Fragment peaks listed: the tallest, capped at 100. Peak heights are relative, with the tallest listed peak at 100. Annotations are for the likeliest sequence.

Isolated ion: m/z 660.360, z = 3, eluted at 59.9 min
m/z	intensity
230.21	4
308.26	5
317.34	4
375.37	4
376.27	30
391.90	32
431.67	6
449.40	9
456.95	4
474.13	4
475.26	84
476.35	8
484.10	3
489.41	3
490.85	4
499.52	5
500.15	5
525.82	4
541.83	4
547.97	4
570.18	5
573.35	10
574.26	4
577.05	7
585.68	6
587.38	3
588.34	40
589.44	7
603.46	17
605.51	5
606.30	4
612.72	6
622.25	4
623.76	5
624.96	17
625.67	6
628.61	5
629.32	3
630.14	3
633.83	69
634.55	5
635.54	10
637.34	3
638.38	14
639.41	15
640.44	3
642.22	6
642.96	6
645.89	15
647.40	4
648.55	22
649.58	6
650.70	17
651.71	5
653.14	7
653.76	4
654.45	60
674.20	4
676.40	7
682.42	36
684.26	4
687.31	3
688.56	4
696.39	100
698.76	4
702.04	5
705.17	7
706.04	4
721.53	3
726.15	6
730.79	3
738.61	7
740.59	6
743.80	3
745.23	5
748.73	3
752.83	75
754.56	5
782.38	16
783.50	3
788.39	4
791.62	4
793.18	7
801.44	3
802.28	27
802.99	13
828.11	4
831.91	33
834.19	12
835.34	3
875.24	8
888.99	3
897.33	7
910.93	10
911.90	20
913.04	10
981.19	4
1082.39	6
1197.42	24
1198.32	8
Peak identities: 376.27 y1 +K(+229.16); 475.26 y2 +V; 588.34 y3 +L; 782.38 y4 +H(+57.02); 391.90 y4^2; 449.40 y5^2 +D; 573.35 y7^2 +FT; 831.91 y11^2; 834.19 b5; 1082.39 b7 +FT; 1197.42 b8 +D; 696.39 b9^2 +H(+57.02); 752.83 b10^2 +L; 802.28 b11^2 +V; 654.45 p-H2O^3; 476.35 y2+i; 589.44 y3+i; 835.34 b5+i; 1198.32 b8+i
Peptide: (+229.16)-SPYQEFTDH(+57.02)LVK(+229.16) [90%]
Modifications: a TMT 6/10/11-plex tag on the N-terminus, carbamidomethylation on H9 and a TMT 6/10/11-plex tag on K12
Calculated monoisotopic mass: 1978.0566 Da
Bond coverage: 7 of 11
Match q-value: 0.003
Organism: Mus musculus
Neutral mass: 1978.058 Da
Order not shown by the fragments: P2-E5, F6-T7

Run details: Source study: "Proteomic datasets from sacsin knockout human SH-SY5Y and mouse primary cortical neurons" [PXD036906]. Species sampled: Mus musculus. Enzymatic digestion was performed using trypsin. For these spectra the fragmentation method was CID. Fragment masses are of low resolution, good to about 0.5 m/z.